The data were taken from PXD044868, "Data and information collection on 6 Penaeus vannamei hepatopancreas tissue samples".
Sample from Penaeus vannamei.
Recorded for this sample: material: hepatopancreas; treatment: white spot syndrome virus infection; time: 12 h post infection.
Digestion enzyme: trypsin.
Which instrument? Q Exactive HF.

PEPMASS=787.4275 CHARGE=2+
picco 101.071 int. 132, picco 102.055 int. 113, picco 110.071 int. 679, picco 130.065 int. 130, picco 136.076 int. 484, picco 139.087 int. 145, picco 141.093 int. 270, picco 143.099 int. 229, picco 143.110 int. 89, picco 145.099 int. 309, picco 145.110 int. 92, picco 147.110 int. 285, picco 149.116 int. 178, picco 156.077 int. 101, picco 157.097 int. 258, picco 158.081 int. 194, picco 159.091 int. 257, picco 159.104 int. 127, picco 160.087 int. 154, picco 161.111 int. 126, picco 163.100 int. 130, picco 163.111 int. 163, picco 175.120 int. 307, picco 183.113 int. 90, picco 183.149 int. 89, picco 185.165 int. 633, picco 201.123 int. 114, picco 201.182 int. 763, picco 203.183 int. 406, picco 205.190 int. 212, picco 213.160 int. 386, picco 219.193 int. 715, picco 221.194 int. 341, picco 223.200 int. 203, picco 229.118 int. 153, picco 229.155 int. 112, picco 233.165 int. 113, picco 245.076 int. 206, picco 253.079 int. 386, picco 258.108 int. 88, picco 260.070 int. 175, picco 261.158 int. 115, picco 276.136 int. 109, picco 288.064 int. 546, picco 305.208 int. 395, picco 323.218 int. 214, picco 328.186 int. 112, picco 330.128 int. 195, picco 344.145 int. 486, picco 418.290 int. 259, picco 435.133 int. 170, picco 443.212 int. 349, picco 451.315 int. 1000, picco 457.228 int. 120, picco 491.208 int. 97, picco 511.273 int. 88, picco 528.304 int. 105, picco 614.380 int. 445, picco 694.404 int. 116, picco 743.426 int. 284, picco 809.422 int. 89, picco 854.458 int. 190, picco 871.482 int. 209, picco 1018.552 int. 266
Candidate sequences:
  LVDDLFQEYK[+304.2054]	99%
PTMs: an iTRAQ 8-plex tag on K10
Molecular formula: C66[13C]7H112N15[15N]O22
Calculated monoisotopic mass: 1572.8342 Da
Intensity explained: 33%
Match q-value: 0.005
Precursor neutral mass: 1572.840 Da
Fragment assignments:
451.315,y(1)+
185.165,a(2)+
344.145,int. DDL
136.076,Imm-Y
614.380,y(2)+
213.160,b(2)+
443.212,b(4)+
743.426,y(3)+
1018.552,y(5)+
871.482,y(4)+
330.128,int. VDD
854.458,y(4)-NH3+
101.071,Imm-Q
102.055,Imm-E
328.186,b(3)+